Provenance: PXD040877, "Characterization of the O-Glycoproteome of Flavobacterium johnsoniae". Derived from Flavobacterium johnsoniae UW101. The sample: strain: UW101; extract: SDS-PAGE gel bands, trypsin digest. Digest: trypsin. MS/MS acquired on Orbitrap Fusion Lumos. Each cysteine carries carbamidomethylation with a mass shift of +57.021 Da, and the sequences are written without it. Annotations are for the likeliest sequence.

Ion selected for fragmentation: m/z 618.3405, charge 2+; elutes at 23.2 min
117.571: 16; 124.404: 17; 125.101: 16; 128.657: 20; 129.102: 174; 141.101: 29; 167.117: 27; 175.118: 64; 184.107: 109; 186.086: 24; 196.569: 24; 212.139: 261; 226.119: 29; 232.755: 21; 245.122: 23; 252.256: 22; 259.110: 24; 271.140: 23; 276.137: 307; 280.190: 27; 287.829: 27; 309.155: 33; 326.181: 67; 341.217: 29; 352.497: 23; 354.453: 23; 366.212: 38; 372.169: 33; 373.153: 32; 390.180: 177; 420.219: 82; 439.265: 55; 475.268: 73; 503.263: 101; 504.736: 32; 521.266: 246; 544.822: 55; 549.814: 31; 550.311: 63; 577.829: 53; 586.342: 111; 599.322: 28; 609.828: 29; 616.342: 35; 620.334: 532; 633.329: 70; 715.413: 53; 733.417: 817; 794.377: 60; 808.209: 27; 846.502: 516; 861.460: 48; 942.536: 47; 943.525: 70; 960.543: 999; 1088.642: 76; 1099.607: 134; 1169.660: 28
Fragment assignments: 175.118 is y1 | 420.219 is y4 | 521.266 is y5 | 620.334 is y6 | 733.417 is y7 | 846.502 is y8 | 960.543 is y9 | 1088.642 is y10 | 544.822 is y10^2 | 276.137 is b2 | 390.180 is b3 | 503.263 is b4 | 616.342 is b5 | 715.413 is b6 | 245.122 is y2-NH3 | 942.536 is y9-H2O | 943.525 is y9-NH3 | 212.139 is b2-CH4SO | 259.110 is b2-NH3 | 326.181 is b3-CH4SO | 372.169 is b3-H2O | 373.153 is b3-NH3 | 439.265 is b4-CH4SO | 599.322 is b5-NH3 | 475.268 is a4 | 586.342 is prec-CH4SO^2 | 609.828 is prec-NH3^2 | 341.217 is int(NII)
Top hit: M[+15.9949]KNIIVTGTSR
Est. probability: 0.99
Modifications: oxidation on M1
Monoisotopic mass: 1234.6704 Da
Precursor mass error: -3.2 ppm
Explained intensity: 80%
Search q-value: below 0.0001
Source protein: Short-chain dehydrogenase/reductase SDR (Fjoh_0453, A5FMT8)
Neutral mass: 1234.666 Da
Order not shown by the fragments: G8-S10